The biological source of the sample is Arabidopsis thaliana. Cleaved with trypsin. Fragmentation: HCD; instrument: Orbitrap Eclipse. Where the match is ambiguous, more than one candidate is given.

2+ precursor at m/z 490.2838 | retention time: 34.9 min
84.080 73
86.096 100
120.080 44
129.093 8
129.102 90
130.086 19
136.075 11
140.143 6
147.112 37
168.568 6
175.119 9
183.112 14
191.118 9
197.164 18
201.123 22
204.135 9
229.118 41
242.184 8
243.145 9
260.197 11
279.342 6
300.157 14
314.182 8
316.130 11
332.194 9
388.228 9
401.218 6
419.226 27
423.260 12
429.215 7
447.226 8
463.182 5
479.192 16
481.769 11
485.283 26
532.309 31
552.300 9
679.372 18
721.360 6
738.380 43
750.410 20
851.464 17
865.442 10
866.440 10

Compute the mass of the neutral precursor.
The neutral mass is 978.553 Da, from (m/z − 1.00728) × 2.

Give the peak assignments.
y1 = 147.112, y2 = 260.197, y3 = 423.260, y4 = 552.300, y5 = 738.380, y6 = 851.464, b2 = 242.184, y1-H2O = 129.102, y1-NH3 = 130.086, y5-NH3 = 721.360, precursor-NH3++ = 481.769, int. IWE = 429.215, int. WEY = 479.192, Imm-K-NH3 = 84.080, Imm-L/I = 86.096, Imm-Y = 136.075

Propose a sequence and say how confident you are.
KIWEYIK, probability 99%
Looks chimeric with: LDAFLSQGK, 2+, precursor 489.77. Ions: y2 = 204.135, b2 = 229.118, b3 = 300.157, y3 = 332.194, y4 = 419.226, b4 = 447.226, y5 = 532.309, y6 = 679.372, y7 = 750.410, y8 = 865.442